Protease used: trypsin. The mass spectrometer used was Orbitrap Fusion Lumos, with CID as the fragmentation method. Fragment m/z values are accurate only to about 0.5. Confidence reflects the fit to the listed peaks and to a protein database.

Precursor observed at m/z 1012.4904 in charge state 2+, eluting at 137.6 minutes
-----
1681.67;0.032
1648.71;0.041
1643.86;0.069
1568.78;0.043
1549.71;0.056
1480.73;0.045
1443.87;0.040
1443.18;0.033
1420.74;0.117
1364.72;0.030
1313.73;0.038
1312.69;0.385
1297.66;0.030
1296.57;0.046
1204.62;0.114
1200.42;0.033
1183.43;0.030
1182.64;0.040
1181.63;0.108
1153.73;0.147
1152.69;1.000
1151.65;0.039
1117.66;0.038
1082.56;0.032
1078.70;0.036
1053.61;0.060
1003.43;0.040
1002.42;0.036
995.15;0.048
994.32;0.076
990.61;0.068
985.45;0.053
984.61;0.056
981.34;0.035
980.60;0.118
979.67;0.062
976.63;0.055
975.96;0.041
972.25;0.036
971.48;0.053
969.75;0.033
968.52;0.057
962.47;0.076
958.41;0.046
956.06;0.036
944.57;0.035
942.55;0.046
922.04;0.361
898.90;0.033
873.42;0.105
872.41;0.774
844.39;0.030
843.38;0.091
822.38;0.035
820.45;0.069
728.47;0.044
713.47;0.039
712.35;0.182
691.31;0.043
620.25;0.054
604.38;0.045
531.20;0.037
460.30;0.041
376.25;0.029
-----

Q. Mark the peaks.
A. 1152.69 b8, 872.41 y7, 1312.69 b9, 712.35 y6, 1153.73 b8 13C, 1181.63 y10, 873.42 y7 13C, 843.38 b5, 1643.86 b12, 1053.61 b7, 971.48 y8, 1296.57 y11, 1480.73 b11, 728.47 b4, 1182.64 y10 13C, 713.47 y6 13C, 1313.73 b9 13C, 1297.66 y11 13C, 844.39 b5 13C

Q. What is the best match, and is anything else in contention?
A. (+229.16)-NQQQDPLVC(+57.02)PAYQAY [0.99]